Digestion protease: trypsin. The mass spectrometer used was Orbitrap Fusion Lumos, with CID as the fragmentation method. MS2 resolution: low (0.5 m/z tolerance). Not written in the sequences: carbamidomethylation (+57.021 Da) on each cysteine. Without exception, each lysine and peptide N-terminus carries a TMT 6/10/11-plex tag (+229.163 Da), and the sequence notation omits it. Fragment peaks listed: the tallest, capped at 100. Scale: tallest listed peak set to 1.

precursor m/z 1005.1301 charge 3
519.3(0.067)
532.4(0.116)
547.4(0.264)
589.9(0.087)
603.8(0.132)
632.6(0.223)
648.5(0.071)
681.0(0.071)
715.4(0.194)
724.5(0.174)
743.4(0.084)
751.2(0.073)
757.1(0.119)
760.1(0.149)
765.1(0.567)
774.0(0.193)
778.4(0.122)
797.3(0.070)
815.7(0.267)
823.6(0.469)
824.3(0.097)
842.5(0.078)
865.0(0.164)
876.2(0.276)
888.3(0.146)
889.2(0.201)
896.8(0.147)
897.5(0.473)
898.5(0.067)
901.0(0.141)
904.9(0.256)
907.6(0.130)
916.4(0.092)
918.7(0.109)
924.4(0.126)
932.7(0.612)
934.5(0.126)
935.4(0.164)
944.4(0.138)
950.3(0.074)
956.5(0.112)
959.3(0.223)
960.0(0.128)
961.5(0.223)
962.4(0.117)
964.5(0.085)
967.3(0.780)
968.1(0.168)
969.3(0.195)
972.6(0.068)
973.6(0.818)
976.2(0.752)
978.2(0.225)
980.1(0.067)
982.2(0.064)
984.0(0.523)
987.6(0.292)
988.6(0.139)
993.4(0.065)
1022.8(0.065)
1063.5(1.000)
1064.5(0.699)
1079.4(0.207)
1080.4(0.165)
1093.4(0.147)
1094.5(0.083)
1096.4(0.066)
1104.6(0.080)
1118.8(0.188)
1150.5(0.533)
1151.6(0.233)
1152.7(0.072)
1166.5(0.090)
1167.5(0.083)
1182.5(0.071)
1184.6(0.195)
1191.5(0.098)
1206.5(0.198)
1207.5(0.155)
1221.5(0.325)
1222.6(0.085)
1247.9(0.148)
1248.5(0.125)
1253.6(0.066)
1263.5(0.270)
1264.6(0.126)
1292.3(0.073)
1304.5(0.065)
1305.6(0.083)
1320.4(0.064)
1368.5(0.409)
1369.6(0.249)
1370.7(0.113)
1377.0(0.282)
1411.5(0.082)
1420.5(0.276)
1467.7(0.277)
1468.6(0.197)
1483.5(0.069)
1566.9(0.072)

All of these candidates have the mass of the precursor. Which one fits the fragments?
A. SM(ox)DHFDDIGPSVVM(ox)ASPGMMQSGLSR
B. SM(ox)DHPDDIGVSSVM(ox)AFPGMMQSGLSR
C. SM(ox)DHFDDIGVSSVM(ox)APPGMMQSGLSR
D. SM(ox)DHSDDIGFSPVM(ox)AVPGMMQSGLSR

SM(ox)DHFDDIGPSVVM(ox)ASPGMMQSGLSR (A). b and y ions that find a matching peak: 30 for A, 12 for B, 19 for C and 12 for D.

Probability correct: 0.85
Other contenders: SM(ox)DHFDDIGPSVVMASPGM(ox)MQSGLSR - 0.10
Annotation for the first candidate:
mz,ion
1063.5,y10+
976.2,b16++
1064.5,y10+ 13C
932.7,b15++
1150.5,y11+
823.6,b13++
1368.5,y13+
1221.5,y12+
1467.7,y14+
1263.5,b9+
547.4,b7++
904.9,y18++
1369.6,y13+ 13C
1151.6,y11+ 13C
1206.5,b8+
1468.6,y14+ 13C
774.0,b12++
1118.8,b19++
724.5,b11++
1207.5,b8+ 13C
1093.4,b7+
896.8,b14++
603.8,b8++
1264.6,b9+ 13C
1248.5,b21++
778.4,y7+
532.4,y10++
1222.6,y12+ 13C
1094.5,b7+ 13C
519.3,y5+